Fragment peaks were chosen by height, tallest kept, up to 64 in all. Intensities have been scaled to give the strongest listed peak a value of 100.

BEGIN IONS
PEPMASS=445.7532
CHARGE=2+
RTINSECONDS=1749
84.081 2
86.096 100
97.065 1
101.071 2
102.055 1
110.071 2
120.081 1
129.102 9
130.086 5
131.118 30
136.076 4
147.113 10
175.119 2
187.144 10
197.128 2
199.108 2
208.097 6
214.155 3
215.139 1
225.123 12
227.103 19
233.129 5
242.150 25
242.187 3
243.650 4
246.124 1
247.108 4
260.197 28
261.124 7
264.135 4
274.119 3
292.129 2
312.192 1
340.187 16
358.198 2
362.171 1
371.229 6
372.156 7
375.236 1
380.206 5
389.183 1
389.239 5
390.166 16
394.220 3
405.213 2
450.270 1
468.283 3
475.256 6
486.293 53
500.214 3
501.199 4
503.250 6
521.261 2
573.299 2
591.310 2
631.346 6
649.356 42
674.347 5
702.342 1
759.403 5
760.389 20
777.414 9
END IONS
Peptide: IQYPELK [firm, 99%]
Elemental formula: C42H67N9O12; Calculated mass: 889.4909 Da; Cleavages seen: 6 of 6; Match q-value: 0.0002; Observed mass: 889.492 Da
Annotation:
immonium K-NH3	84.081
immonium L/I	86.096
immonium Q	101.071
immonium E	102.055
y(1)-H2O	129.102
y(1)-NH3	130.086
immonium Y	136.076
y(1)	147.113
internal-PE-CO	199.108
a(2)	214.155
b(2)-NH3	225.123
internal-PE	227.103
internal-YP-CO	233.129
b(2)	242.150
y(2)-H2O	242.187
y(4)++	243.650
y(2)	260.197
internal-YP	261.124
internal-QY-CO	264.135
internal-QY	292.129
internal-PEL	340.187
y(3)-H2O	371.229
internal-YPE-H2O	372.156
y(6)-H2O++	380.206
internal-QYP	389.183
y(3)	389.239
internal-YPE	390.166
b(3)	405.213
y(4)-H2O	468.283
y(4)	486.293
internal-YPEL	503.250
y(5)-H2O	631.346
y(5)	649.356
y(6)-H2O	759.403
y(6)-NH3	760.389
y(6)	777.414

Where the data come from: Organism(s): Prevotella intermedia ATCC 25611 = DSM 20706. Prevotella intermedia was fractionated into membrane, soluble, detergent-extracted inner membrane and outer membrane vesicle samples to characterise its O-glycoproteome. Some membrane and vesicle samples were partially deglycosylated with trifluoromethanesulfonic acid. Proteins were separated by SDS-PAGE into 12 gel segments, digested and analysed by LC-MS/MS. Experimental condition: strain: ATCC 25611. Peptides were generated by digestion with trypsin. Acquisition was done on Orbitrap Fusion Lumos.